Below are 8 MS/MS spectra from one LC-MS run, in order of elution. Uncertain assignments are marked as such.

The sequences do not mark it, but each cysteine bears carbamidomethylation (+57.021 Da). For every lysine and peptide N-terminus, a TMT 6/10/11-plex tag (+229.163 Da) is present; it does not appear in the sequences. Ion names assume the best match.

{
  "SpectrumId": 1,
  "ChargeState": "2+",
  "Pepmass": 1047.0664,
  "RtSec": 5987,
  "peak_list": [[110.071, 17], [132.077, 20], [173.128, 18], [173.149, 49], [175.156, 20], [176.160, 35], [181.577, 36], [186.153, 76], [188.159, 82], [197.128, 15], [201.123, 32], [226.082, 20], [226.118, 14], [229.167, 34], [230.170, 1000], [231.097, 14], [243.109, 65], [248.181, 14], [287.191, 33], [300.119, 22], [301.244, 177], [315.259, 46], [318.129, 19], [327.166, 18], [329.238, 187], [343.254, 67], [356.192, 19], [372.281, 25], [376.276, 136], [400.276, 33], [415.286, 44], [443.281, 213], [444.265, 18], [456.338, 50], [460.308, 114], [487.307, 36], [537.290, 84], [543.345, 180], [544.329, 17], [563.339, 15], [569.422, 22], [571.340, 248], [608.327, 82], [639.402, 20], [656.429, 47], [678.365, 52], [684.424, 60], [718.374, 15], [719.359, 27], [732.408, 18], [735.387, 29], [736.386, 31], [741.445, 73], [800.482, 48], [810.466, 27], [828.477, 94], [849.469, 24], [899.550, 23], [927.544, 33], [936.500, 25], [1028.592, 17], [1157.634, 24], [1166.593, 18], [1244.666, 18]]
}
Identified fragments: no ion series assigned
Peptide call: none found

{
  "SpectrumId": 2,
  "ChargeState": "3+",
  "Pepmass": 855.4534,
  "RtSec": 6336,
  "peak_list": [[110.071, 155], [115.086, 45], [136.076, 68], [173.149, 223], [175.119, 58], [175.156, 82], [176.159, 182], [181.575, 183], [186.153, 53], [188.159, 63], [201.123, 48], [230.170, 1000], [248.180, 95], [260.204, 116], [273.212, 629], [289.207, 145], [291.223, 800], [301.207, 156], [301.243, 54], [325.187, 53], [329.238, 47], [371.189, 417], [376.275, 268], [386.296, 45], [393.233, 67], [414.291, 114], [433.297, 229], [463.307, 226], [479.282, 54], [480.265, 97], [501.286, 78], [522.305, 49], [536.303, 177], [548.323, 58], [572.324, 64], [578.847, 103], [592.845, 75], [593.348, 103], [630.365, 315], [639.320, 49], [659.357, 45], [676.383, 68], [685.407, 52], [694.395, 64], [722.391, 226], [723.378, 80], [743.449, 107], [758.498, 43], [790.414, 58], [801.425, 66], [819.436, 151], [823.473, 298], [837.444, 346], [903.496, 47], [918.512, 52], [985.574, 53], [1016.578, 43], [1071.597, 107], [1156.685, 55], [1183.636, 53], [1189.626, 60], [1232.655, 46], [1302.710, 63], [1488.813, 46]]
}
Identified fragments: {"230.170": "cleaved tag", "376.275": "y1+", "433.297": "y2+", "536.303": "b7++", "1071.597": "b7+", "593.348": "b8++ 13C", "592.845": "b8++", "676.383": "y4+", "548.323": "y3+", "301.243": "a1+", "479.282": "b6++", "329.238": "b1+", "659.357": "y4-NH3+"}
Peptide call: VREITENLMATGDLDQDGK isolated at M+1 (90%)
Matched intensity: 25%
Order not fixed by the main ion series: R2-E6, M9-D15

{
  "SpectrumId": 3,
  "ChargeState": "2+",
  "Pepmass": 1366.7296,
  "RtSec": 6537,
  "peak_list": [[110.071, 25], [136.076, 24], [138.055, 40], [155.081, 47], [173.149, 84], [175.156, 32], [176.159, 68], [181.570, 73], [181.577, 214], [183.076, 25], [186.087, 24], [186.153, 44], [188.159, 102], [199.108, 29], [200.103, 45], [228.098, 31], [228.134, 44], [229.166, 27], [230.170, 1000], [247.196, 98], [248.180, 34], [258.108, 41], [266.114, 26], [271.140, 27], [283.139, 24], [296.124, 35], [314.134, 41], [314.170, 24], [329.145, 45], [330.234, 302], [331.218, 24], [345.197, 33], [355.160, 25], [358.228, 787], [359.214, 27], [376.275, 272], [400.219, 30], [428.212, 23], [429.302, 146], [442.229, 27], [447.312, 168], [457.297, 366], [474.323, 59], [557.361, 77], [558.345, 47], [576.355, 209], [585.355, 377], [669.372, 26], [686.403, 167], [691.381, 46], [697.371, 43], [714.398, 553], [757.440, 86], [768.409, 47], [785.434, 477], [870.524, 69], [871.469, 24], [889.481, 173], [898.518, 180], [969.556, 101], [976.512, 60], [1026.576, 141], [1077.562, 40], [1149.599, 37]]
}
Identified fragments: {"230.170": "cleaved tag", "358.228": "b1+", "714.398": "b4+", "785.434": "b5+", "585.355": "b3+", "457.297": "b2+", "330.234": "a1+", "376.275": "y1+", "576.355": "y3+", "898.518": "b6+", "889.481": "y6+", "447.312": "y2+", "686.403": "a4+", "429.302": "a2+", "1026.576": "b8+", "969.556": "b7+", "757.440": "a5+", "557.361": "a3+", "870.524": "a6+", "976.512": "y7+", "558.345": "y3-H2O+", "768.409": "b5-NH3+", "691.381": "y4+", "200.103": "internal AQ", "329.145": "internal QEA", "228.134": "internal VQ", "697.371": "b4-NH3+", "258.108": "internal QE", "314.134": "internal PTD", "1077.562": "y8+", "296.124": "internal PTD-H2O", "199.108": "internal PT", "271.140": "internal AAQ", "442.229": "internal QEAI", "314.170": "internal EAI", "871.469": "y6-H2O+", "428.212": "internal VQEA"}
Peptide call: QVQEAIAGISSAAQATSPTDEAK isolated at M+1 (99%)
Matched intensity: 83%
Order not fixed by the main ion series: I9-A15, P18-T19

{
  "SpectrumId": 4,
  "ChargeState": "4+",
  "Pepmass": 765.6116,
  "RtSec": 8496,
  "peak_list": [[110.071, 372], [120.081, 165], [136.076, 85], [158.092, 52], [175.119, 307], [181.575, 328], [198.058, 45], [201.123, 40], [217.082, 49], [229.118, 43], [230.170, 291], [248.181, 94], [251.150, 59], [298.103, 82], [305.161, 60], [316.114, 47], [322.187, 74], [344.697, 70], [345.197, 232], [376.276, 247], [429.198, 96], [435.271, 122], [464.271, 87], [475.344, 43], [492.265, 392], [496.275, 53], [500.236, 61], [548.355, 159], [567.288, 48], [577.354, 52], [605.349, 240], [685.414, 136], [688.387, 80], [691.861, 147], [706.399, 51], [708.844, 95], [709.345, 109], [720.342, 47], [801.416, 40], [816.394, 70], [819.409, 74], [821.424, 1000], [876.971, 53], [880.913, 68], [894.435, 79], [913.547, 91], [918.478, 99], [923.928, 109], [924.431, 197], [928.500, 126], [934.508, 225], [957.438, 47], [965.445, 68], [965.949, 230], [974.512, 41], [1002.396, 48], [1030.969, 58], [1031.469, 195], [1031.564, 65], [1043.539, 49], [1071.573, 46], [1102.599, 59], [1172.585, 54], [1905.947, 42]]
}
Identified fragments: {"821.424": "b5+", "492.265": "b2+", "110.071": "Imm-H", "175.119": "y1+", "230.170": "cleaved tag", "605.349": "b3+", "345.197": "b1+", "934.508": "b6+", "924.431": "y15++ 13C", "120.081": "Imm-F", "548.355": "y4+", "685.414": "y5+", "928.500": "y7+", "435.271": "y3+", "923.928": "y15++", "709.345": "y11++ 13C", "708.844": "y11++", "464.271": "a2+", "688.387": "b4-H2O+", "322.187": "y2+", "305.161": "y2-NH3+", "251.150": "internal HL", "577.354": "a3+", "158.092": "y1-NH3+", "706.399": "b4+", "217.082": "internal TD", "229.118": "internal DL", "201.123": "internal DL-CO"}
Peptide call: DFLTDLMM(ox)SEVDRCGDNEHLIFR isolated at M+1 (55%); alternatively DFLTDLM(ox)MSEVDRCGDNEHLIFR isolated at M+1 (45%)
The fragments leave the site open.

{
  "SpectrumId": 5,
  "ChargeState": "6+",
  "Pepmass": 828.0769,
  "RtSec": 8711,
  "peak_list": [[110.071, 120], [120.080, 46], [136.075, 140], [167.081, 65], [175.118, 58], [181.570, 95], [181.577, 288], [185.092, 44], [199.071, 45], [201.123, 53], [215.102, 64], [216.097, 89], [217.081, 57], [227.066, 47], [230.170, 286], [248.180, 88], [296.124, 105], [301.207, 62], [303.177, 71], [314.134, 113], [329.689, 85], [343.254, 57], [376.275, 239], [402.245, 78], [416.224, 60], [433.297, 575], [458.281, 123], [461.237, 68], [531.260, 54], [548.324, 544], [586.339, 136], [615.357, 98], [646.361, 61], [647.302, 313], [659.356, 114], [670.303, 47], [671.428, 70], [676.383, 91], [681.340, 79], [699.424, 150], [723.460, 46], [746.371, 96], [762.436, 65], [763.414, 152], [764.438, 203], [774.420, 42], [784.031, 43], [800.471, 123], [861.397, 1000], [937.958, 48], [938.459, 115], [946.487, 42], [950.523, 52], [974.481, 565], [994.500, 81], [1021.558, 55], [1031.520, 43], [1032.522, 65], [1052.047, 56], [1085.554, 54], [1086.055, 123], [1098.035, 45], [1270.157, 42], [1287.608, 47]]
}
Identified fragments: {"861.397": "b6+", "433.297": "y2+", "974.481": "b7+", "548.324": "y3+", "647.302": "b4+", "230.170": "cleaved tag", "376.275": "y1+", "763.414": "y5+", "136.075": "Imm-Y", "110.071": "Imm-H", "659.356": "y4-NH3+", "314.134": "internal PSE", "296.124": "internal PSE-H2O", "746.371": "b5+", "676.383": "y4+", "216.097": "internal SQ", "329.689": "y4-H2O++", "461.237": "b2+", "167.081": "internal PS-H2O", "215.102": "internal VD", "301.207": "b1+", "217.081": "internal SE", "1287.608": "b10+", "670.303": "internal PSELQD", "199.071": "internal SE-H2O", "185.092": "internal PS", "946.487": "a7+"}
Peptide call: ACGEVDLPSELQDLEDAIHHHQGIYEHITLAYSEVSQDGK isolated at M+1 (90%)
Matched intensity: 63%
Order not fixed by the main ion series: G3-E4, P8-E10, L11-V35

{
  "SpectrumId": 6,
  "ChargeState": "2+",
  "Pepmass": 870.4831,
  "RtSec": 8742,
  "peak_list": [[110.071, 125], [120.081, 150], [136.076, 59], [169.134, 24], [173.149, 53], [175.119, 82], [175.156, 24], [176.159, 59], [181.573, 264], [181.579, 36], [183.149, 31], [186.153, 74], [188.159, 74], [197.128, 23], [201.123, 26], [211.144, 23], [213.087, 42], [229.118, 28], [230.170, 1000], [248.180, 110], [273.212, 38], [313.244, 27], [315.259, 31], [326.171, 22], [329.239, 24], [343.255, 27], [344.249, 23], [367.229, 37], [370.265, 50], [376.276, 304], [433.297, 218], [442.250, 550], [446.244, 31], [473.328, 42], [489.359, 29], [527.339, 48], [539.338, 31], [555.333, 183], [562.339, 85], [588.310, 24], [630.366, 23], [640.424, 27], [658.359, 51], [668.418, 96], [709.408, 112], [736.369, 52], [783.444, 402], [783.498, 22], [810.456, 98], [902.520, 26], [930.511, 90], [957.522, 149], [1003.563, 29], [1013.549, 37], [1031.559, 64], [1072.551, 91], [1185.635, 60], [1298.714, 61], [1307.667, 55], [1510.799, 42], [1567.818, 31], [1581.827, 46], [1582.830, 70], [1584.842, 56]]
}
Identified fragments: {"230.170": "cleaved tag", "442.250": "b2+", "783.444": "b5+", "376.276": "y1+", "433.297": "y2+", "555.333": "b3+", "120.081": "Imm-F", "957.522": "y6+", "709.408": "y4+", "810.456": "y5+", "668.418": "b4+", "1072.551": "y7+", "930.511": "b6+", "562.339": "y3+", "1031.559": "b7+", "1298.714": "y9+", "1185.635": "y8+", "1307.667": "b9+", "527.339": "a3+", "1013.549": "b7-H2O+", "1003.563": "a7+", "229.118": "internal DL", "640.424": "a4+", "201.123": "internal DL-CO", "902.520": "a6+"}
Peptide call: PDLLDFTFEGK (99%)
Matched intensity: 67%
Order not fixed by the main ion series: P1-D2

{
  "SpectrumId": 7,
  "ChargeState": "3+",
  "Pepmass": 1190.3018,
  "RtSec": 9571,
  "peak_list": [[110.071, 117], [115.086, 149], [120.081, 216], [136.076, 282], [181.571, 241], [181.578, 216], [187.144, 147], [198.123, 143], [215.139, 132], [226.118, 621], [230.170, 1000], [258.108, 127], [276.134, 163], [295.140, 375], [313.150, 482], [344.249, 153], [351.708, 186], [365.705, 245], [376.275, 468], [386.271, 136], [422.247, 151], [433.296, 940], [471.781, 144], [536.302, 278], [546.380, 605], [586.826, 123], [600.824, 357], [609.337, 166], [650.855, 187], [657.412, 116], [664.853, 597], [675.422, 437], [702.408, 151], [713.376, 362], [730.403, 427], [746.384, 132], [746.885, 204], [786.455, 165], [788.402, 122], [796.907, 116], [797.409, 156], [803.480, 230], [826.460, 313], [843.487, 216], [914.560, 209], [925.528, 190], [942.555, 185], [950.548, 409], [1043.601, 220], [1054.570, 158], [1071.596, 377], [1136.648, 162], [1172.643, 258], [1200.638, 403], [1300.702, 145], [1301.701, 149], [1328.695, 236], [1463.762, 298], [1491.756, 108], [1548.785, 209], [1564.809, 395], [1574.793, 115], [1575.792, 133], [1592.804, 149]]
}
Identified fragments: {"230.170": "cleaved tag", "433.296": "y2+", "226.118": "internal PQ", "546.380": "y3+", "664.853": "b9++", "313.150": "internal PQS", "376.275": "y1+", "675.422": "y4+", "730.403": "b4+", "950.548": "y6+", "1200.638": "b8+", "1564.809": "a11+", "1071.596": "b7+", "295.140": "internal PQS-H2O", "713.376": "b4-NH3+", "600.824": "b8++", "826.460": "b5-NH3+", "1463.762": "a10+", "136.076": "Imm-Y", "536.302": "b7++", "1172.643": "a8+", "365.705": "b4++", "1328.695": "b9+", "803.480": "y5+", "1043.601": "a7+", "120.081": "Imm-F", "843.487": "b5+", "914.560": "a6+", "746.885": "b10++ 13C", "925.528": "b6-NH3+", "942.555": "b6+", "786.455": "y5-NH3+", "276.134": "internal FQ", "1136.648": "y8+", "1054.570": "b7-NH3+", "797.409": "b11++ 13C", "702.408": "a4+", "422.247": "b5++", "1301.701": "a9+ 13C", "1592.804": "b11+", "187.144": "internal TL-CO", "1300.702": "a9+", "471.781": "b6++", "198.123": "internal PQ-CO", "386.271": "b1+", "1575.792": "b11-NH3+", "746.384": "b10++", "215.139": "internal TL", "258.108": "internal EQ", "788.402": "b11-NH3++", "796.907": "b11++", "657.412": "y4-H2O+", "1574.793": "b11-H2O+", "1491.756": "b10+"}
Peptide call: RTNEIVEEQYTPQSLATLESVFQELGK isolated at M+1 (99%)
Matched intensity: 90%
Order not fixed by the main ion series: T2-E4, P12-E19, S20-V21

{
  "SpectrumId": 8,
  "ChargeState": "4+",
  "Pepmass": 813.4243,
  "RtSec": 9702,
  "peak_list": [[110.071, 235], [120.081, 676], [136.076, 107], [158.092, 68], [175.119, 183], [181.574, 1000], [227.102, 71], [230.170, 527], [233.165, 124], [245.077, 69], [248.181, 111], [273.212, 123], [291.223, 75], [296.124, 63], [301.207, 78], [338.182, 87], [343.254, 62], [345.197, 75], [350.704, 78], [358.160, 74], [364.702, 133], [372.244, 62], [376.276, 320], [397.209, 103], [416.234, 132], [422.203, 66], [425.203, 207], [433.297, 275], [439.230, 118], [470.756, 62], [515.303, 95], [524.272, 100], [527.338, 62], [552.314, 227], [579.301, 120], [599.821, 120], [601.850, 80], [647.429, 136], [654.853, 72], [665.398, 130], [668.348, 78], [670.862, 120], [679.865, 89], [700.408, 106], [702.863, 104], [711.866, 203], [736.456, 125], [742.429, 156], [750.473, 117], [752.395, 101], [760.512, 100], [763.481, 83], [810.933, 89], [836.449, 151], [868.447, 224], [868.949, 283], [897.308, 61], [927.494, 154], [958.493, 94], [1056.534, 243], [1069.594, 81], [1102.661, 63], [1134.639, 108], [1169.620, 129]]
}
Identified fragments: {"120.081": "Imm-F", "230.170": "cleaved tag", "868.949": "b13++ 13C", "1056.534": "y8+", "110.071": "Imm-H", "552.314": "y4+", "868.447": "b13++", "711.866": "b10++", "175.119": "y1+", "927.494": "y7+", "364.702": "b4++", "665.398": "y5+", "1169.620": "y9+", "579.301": "b13+++", "599.821": "b8++", "439.230": "y3+", "1134.639": "b8-CH4SO+", "136.076": "Imm-Y", "702.863": "b10-H2O++", "752.395": "b11-H2O++", "958.493": "b15-H2O++", "810.933": "b12++", "338.182": "y2+", "1069.594": "b7+", "668.348": "b9++", "358.160": "internal VEE", "245.077": "internal ED", "158.092": "y1-NH3+", "422.203": "y3-NH3+", "527.338": "b3-CH4SO+", "343.254": "b1+"}
Peptide call: LTM(ox)HLVEEHSVVDPTFIEDFLLTYR isolated at M+1 (95%)
Matched intensity: 52%
Order not fixed by the main ion series: T2-H4, L5-E7, P14-F16, D19-F20

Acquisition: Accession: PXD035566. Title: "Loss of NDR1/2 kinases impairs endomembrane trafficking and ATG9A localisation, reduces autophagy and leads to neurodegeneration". The sample was taken from Mus musculus. Recorded for this sample: strain: C57BL/6J background; material: hippocampus; time: postnatal day 20; extract: total proteome (phospho-enrichment flow-through), high-pH reversed-phase fraction; tmt mix: 5 control and 5 Ndr1/2 double knockout hippocampi; fraction: high-pH fraction 4. Digested with trypsin. Run on Orbitrap Eclipse, fragmented with HCD.